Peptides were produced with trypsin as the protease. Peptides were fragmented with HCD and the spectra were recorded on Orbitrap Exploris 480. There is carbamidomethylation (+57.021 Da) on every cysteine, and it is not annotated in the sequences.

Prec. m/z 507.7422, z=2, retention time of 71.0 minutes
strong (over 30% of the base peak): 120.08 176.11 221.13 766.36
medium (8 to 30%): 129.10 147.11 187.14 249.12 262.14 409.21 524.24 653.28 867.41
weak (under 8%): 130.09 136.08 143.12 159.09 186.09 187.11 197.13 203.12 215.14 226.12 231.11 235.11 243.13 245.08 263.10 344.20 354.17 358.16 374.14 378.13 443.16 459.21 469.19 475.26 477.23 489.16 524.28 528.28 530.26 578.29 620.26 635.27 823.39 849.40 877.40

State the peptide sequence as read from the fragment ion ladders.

Precursor at m/z 507.7422 and 2+, hence neutral mass 1013.470 Da.

Start at 19.018 (water plus a proton) and follow the y series from the C-terminus:
y1 147.11: +128.09 = K
y2 262.14: +115.03 = D
y3 409.21: +147.07 = F
y4 524.24: +115.03 = D
y5 653.28: +129.04 = E
y6 766.36: +113.08 = L/I
y7 867.41: +101.05 = T
Remaining mass between the last y ion and MH+: 147.07 = F

The peptide that matches is FTIEDFDK, with a calculated mass of 1013.471 Da. The mass differences alone cannot distinguish L from I.

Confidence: 99%
Labelled peaks: 120.08 -> F immonium, 766.36 -> y6, 221.13 -> a2, 653.28 -> y5, 867.41 -> y7, 409.21 -> y3, 524.24 -> y4, 262.14 -> y2, 249.12 -> b2, 147.11 -> y1, 187.14 -> int. TI-CO, 129.10 -> y1-H2O, 635.27 -> y5-H2O, 231.11 -> b2-H2O, 215.14 -> int. TI, 358.16 -> int. IED, 130.09 -> y1-NH3, 245.08 -> int. ED, 243.13 -> int. IE, 459.21 -> int. TIED, 197.13 -> int. TI-H2O, 263.10 -> int. DF, 235.11 -> int. DF-CO, 344.20 -> b3-H2O, 849.40 -> y7-H2O, 378.13 -> int. DFD